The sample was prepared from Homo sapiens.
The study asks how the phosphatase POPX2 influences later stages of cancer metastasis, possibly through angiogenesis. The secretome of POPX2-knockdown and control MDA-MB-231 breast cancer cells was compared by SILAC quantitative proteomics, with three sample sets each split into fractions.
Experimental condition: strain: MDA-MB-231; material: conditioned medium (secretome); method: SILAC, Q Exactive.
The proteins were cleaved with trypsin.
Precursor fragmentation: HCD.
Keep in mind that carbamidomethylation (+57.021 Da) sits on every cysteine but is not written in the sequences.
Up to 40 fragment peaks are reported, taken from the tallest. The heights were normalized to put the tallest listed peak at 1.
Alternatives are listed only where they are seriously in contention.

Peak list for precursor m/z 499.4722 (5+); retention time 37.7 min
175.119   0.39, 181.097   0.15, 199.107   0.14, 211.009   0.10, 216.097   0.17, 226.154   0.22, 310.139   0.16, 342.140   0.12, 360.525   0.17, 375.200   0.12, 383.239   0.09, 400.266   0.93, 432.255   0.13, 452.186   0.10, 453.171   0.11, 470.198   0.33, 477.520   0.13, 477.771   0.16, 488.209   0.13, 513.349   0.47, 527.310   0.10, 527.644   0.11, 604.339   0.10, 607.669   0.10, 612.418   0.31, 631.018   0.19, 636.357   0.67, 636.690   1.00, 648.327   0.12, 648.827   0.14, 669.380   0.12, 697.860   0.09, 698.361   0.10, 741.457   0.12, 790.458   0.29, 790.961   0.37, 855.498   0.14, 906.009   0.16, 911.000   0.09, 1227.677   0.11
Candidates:
1. AGSGSQVPTEPKKLEENEVIPKR: 90%
Molecular formula: C107H181N31O37
Theoretical neutral mass: 2492.3235 Da
Mass error: +0.5 ppm
Explained intensity: 73%
Precursor neutral mass: 2492.325 Da
Peaks accounted for: 636.69 (y16 3+ iso1); 400.27 (y3); 636.36 (y16 3+); 513.35 (y4); 175.12 (y1); 790.96 (y13 2+ iso1); 470.20 (b6-H2O); 612.42 (y5); 790.46 (y13 2+); 226.15 (internal-PK); 216.10 (b3); 181.10 (internal-PT-H2O); 199.11 (internal-PT); 855.50 (y7); 488.21 (b6); 669.38 (y17 3+); 741.46 (y6); 342.14 (b5-H2O); 527.64 (y13 3+ iso1); 527.31 (y13 3+); 383.24 (y3-NH3)